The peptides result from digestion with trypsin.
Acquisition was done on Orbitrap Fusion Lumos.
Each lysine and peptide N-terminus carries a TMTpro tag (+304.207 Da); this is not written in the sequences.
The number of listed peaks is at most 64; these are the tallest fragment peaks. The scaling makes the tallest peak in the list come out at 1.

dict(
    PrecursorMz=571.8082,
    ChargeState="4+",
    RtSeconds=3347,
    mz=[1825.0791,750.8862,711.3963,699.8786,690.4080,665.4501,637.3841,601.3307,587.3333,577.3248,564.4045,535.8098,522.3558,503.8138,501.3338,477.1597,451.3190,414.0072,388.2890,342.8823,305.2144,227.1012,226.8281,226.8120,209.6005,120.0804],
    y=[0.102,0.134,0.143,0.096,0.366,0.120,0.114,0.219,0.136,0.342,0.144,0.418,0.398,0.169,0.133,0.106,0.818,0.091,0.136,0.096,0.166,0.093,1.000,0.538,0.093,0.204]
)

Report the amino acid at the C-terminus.
Lysine, symbol K.

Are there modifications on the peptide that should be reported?
Yes, specifically oxidation on M1.

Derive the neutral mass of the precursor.
2283.204 Da; that is (m/z − 1.00728) times 4.

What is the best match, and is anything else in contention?
M[Oxidation]KGEMPSDFDAK (fairly high)

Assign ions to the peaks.
120.0804 = imm F, 305.2144 = whole tag, 451.3190 = y1, 522.3558 = y2, 535.8098 = b4²⁺, 601.3307 = b5²⁺, 637.3841 = y3, 750.8862 = b8²⁺

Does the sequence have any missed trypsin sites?
1 in total, after K2.

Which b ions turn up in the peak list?
b4, b5 and b8.

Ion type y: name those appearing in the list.
y1, y2 and y3.